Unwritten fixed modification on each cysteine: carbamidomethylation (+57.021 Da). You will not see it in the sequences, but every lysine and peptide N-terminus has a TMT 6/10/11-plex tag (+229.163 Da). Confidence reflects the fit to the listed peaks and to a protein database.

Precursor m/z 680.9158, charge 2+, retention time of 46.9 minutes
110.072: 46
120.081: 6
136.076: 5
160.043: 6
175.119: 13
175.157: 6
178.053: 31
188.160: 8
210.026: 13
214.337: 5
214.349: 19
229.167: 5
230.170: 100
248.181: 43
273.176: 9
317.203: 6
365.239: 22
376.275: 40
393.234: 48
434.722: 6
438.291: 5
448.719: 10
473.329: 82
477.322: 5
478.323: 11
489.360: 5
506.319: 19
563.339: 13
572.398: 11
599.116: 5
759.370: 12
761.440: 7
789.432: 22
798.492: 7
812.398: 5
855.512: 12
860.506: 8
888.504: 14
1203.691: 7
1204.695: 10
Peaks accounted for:
| m/z | ion |
|---|---|
| 136.076 | immonium Y |
| 230.170 | tag ion |
| 365.239 | a1 |
| 376.275 | y1 |
| 393.234 | b1 |
| 473.329 | y2 |
| 478.323 | a2 |
| 506.319 | b2 |
| 563.339 | b3 |
| 572.398 | y3 |
| 761.440 | a5 |
| 789.432 | b5 |
| 798.492 | y5 |
| 855.512 | y6 |
| 860.506 | a6 |
| 888.504 | b6 |
Best hit: YIGPEVPK
Match probability: 99%
Modifications: only the fixed ones
Formula: C59[13C]8H107N11[15N]2O16
Theoretical neutral mass: 1359.8168 Da
Explained intensity: 60%
Bonds covered: 6 of 7
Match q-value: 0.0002

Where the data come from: Digestion enzyme: trypsin.